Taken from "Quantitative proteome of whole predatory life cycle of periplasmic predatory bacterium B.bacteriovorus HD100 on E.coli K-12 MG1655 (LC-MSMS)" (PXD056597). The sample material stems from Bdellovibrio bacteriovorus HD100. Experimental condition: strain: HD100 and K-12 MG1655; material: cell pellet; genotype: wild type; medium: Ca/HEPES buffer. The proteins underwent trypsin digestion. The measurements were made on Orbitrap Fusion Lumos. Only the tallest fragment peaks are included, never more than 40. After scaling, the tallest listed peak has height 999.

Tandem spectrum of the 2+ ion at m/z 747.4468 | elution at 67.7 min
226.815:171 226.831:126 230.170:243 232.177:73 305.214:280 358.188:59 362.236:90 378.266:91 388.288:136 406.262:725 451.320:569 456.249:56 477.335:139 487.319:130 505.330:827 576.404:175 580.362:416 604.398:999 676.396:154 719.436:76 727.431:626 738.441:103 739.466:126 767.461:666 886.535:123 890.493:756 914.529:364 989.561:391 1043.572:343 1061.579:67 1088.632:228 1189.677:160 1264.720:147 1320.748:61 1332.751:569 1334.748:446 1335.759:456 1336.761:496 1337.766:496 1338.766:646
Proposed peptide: (+304.21)-TVVYFEK(+304.21), almost certain, 99%
Monoisotopic mass: 1492.8787 Da
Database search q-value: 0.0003
Source protein: Protein translocase subunit SecD (secD, Q6MKZ2)
Taxon: Bdellovibrio bacteriovorus
Observed mass: 1492.879 Da
Order not fixed by the main ion series: none
Marked peaks:
305.214  whole tag
378.266  a1
406.262  b1
451.320  y1
477.335  a2
487.319  b2-H2O
505.330  b2
576.404  a3
580.362  y2
604.398  b3
727.431  y3
738.441  p-H2O^2
739.466  a4
767.461  b4
886.535  a5
890.493  y4
914.529  b5
989.561  y5
1043.572  b6
1088.632  y6